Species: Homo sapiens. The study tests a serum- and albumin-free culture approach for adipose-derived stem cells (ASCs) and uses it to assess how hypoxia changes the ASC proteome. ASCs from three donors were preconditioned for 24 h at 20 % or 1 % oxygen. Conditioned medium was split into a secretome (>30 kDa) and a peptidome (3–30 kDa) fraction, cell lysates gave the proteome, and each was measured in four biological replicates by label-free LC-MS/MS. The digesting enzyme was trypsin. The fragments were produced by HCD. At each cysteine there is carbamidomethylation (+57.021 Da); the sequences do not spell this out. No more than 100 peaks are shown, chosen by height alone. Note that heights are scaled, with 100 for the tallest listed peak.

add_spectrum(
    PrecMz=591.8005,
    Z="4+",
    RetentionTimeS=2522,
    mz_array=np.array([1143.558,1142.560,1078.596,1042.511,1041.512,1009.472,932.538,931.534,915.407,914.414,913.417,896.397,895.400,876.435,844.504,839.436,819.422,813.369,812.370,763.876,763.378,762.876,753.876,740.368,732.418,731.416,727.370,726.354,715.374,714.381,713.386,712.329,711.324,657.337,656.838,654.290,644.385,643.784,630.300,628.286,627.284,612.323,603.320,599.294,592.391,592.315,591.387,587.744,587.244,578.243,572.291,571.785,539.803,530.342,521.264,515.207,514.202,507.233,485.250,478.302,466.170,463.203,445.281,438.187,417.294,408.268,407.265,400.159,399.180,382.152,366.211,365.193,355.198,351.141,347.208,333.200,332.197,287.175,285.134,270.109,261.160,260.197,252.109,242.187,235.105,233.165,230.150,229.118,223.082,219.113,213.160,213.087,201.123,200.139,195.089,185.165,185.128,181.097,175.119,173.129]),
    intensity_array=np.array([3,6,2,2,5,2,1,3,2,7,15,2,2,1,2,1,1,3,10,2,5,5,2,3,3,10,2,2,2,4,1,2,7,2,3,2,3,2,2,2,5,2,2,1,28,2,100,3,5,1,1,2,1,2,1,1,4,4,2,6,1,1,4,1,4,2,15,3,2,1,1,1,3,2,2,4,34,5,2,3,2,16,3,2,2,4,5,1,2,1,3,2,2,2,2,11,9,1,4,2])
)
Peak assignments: y1 +R at 175.119 | y3 +AT at 347.208 | y4 +C at 507.233 | y6 +GF at 711.324 | y7 +T at 812.370 | y8 +T at 913.417 | y9 +K at 1041.512 | y9^2 at 521.264 | y10 +T at 1142.560 | y10^2 at 571.785 | y12^2 +GI at 656.838 | y14^2 +PD at 762.876 | y15^2 +L at 819.422 | y16^2 +N at 876.435 | b2 +VL at 213.160 | b6 at 726.354 | b7 +L at 839.436 | y8-H2O at 895.400 | y14-H2O^2 at 753.876 | a2 at 185.165 | PDG internal at 270.109 | HNL internal at 365.193 | FHN internal at 399.180 | DFH internal at 400.159 | DFHN internal at 514.202 | DFHN internal isotope at 515.207 | y10^2 isotope at 572.291 | y12^2 isotope at 657.337 | y6 isotope at 712.329 | y14^2 isotope at 763.378 | y14^2 2nd isotope at 763.876 | y7 isotope at 813.369 | y8-H2O isotope at 896.397 | y8 isotope at 914.414 | y9 isotope at 1042.511 | y10 isotope at 1143.558
Peptide candidates: {"VLDFHNLPDGITKTTGFCATR via the M+1 peak": "90%"}
Molecular formula: C104H163N29O32S
Bond coverage: 13 of 20
Source protein: Collagen alpha-1(V) chain (COL5A1, P20908)
Location: 45-65
Order taken from the database: V1-L2, D3-H5, P8-D9, G10-I11, G16-F17, A19-T20